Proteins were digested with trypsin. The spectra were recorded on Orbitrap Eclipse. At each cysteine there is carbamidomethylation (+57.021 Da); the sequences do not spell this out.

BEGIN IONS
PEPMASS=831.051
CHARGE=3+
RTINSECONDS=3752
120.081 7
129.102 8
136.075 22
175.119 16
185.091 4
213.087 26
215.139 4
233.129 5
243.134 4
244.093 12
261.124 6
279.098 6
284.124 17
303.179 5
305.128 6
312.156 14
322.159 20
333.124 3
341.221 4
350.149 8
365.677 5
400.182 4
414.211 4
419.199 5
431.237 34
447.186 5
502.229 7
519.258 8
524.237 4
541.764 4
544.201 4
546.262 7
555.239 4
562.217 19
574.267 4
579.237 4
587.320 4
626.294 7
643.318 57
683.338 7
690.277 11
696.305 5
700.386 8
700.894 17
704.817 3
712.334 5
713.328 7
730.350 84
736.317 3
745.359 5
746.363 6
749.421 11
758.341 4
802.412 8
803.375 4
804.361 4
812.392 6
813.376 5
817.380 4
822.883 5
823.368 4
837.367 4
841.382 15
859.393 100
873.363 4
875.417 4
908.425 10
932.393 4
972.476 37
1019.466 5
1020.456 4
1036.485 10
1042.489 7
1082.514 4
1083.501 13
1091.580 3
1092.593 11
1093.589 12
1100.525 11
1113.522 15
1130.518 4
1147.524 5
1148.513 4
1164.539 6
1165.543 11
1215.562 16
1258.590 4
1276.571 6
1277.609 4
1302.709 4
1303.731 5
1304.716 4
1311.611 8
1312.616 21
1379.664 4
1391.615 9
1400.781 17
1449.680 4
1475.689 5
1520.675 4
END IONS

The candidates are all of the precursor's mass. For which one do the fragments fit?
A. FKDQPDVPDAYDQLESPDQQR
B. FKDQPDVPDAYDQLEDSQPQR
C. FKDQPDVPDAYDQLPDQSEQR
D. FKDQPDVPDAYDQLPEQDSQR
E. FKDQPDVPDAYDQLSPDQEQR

(A)

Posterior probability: 98%
Assigned peaks: 175.12 y1+, 303.18 y2+, 431.24 y3+, 546.26 y4+, 643.32 y5+, 322.16 y5++, 730.35 y6+, 365.68 y6++, 859.39 y7+, 972.48 y8+, 1100.53 y9+, 1215.56 y10+, 1449.68 y12+, 519.26 b4+, 1042.49 b9+, 1113.52 b10+, 1276.57 b11+, 1391.62 b12+, 696.31 b12++, 414.21 y3-NH3+, 626.29 y5-NH3+, 712.33 y6-H2O+, 841.38 y7-H2O+, 1082.51 y9-H2O+, 1083.50 y9-NH3+, 541.76 y9-H2O++, 502.23 b4-NH3+, 713.33 b6-H2O+, 812.39 b7-H2O+, 813.38 b7-NH3+, 1258.59 b11-H2O+, 185.09 SP internal, 213.09 PD internal, 215.14 LE-CO internal, 243.13 LE internal, 244.09 DQ internal, 279.10 YD internal, 284.12 PDA internal, 312.16 PDV internal, 447.19 PDAY internal, 524.24 PDVPD internal, 562.22 PDAYD internal, 690.28 PDAYDQ internal, 120.08 imm. F, 136.08 imm. Y